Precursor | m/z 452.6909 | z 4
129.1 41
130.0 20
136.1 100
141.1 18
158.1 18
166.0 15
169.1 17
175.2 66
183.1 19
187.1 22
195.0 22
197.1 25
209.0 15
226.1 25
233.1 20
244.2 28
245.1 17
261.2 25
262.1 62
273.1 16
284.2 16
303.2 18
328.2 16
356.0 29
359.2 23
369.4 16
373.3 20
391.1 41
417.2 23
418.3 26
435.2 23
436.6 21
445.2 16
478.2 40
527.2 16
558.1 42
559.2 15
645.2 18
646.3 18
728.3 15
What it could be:
1. DKMM[Oxidation]NGSHYSYSESR | weak
2. DKM[Oxidation]MNGSHYSYSESR | weak
The site of the modification is ambiguous.
Neutral mass: 1806.734 Da
Matched peaks (first sequence): 136.1: Y immonium, 158.1: y1-NH3, 175.2: y1, 226.1: b2-H2O, 244.2: b2 or y2-H2O, 262.1: y2, 391.1: y3, 478.2: y4, 558.1: y9(2+), 728.3: y6

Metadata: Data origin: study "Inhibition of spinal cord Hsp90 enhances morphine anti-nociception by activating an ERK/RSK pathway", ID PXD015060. The sample was obtained from Mus musculus. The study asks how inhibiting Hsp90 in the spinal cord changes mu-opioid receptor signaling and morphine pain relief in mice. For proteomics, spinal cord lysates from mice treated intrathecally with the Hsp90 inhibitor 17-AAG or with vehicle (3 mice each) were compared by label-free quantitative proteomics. Conditions of this sample: material: spinal cord lysate; extract: SDS-PAGE gel slice, in-gel trypsin digest. Analysis was carried out on Orbitrap Fusion Lumos. Fragment masses are of low resolution, good to about 0.5 m/z.